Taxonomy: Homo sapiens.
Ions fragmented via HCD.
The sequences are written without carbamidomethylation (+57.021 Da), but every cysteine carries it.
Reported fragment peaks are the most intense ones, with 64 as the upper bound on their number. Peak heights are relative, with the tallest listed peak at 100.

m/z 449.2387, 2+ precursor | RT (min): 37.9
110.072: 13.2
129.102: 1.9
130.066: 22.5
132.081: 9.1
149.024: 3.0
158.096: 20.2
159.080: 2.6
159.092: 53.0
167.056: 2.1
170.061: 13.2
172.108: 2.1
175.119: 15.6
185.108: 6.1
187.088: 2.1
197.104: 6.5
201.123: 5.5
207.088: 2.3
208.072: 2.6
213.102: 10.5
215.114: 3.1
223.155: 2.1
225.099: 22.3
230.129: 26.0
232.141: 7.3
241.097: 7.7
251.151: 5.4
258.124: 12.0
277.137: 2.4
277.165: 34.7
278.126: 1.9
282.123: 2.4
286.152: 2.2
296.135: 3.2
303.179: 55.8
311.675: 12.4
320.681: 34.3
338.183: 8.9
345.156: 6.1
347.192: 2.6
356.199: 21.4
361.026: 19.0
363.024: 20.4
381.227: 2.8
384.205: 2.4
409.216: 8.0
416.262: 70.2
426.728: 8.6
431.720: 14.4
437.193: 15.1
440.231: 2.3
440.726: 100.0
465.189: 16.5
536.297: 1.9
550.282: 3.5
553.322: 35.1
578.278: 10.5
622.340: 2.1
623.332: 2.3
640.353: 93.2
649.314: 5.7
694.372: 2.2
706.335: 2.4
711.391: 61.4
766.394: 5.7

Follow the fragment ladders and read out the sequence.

Precursor m/z 449.2387 at 2+ works out to 896.463 Da neutral mass.

Start at 19.018 (water plus a proton) and follow the y series from the C-terminus:
y1 175.119: +156.101 = R
y2 232.141: +57.022 = G
y3 303.179: +71.038 = A
y4 416.262: +113.083 = L/I
y5 553.322: +137.060 = H
y6 640.353: +87.031 = S
y7 711.391: +71.038 = A
MH+ - last y ion: 186.08 = W

The b-ion series, read from the N-terminus, with a start of 1.007 (one proton):
b2 258.124: +257.117 = a gap that could be A + W, or E + Q
b3 345.156: +87.032 = S

The spectrum matches WASHLAGR, whose calculated mass is 896.462 Da. These steps cannot tell L from I.

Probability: 99%
Marked peaks:
ion	m/z
p-NH3²⁺	440.726
y(6)	640.353
y(4)	416.262
y(7)	711.391
y(3)	303.179
imm(W)	159.092
y(5)	553.322
y(5)²⁺	277.165
y(6)²⁺	320.681
a(2)	230.129
internal SH	225.099
y(7)²⁺	356.199
y(1)	175.119
imm(H)	110.072
y(6)-H2O²⁺	311.675
b(2)	258.124
internal SHL	338.183
y(2)	232.141
internal SH-CO	197.104
b(3)	345.156
internal HL	251.151
internal ASH	296.135
y(2)-NH3	215.114
y(7)-H2O²⁺	347.192
p-H2O²⁺	440.231
y(6)-NH3	623.332
internal SH-H2O	207.088
y(3)-NH3	286.152
internal HL-CO	223.155
y(6)-H2O	622.340
y(5)-NH3	536.297
internal ASH-H2O	278.126